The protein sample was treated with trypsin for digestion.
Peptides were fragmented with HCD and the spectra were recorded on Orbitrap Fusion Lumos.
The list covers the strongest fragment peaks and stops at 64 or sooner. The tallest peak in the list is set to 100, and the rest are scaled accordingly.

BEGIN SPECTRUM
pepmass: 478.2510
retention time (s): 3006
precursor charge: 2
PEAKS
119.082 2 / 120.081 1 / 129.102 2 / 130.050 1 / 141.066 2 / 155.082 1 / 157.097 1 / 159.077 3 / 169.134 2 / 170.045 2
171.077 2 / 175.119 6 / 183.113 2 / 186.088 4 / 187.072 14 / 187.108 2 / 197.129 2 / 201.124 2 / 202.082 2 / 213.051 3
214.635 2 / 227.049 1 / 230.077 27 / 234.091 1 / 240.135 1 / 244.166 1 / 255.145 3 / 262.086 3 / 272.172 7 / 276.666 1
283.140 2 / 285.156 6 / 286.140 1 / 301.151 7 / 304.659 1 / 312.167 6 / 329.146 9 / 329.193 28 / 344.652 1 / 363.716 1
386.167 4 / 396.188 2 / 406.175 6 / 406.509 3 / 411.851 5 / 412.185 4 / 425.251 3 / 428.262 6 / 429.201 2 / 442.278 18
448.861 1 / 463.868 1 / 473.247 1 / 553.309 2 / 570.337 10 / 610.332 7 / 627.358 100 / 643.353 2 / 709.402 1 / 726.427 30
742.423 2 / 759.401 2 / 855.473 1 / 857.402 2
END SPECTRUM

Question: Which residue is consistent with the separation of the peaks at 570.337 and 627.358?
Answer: Taking the difference yields 57.021, in agreement with glycine (G), residue mass 57.021.

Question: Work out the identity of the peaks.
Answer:
175.12  y1 +R
272.17  y2 +P
329.19  y3 +G
442.28  y4 +I
570.34  y5 +Q
627.36  y6 +G
726.43  y7 +V
363.72  y7^2+
855.47  y8 +E
230.08  b2 +(+43.01)-GE
329.15  b3 +V
386.17  b4 +G
255.15  y2-17
312.17  y3-17
425.25  y4-17
553.31  y5-17
610.33  y6-17
709.40  y7-17
202.08  a2
301.15  a3
129.10  internal-VG-28
155.08  internal-GP
157.10  internal-VG
186.09  internal-GQ
285.16  internal-VGQ
286.14  internal-EVG

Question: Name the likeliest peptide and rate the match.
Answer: (+43.01)-GEVGQIGPR - probable, 85% or another sequence or form - unlikely, 15%

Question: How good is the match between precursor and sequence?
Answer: The expected m/z is 478.2514, making the error -0.9 ppm.

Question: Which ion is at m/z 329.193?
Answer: The peak at m/z 329.193 belongs to y3, i.e. the last 3 residues (GPR), charge 1+.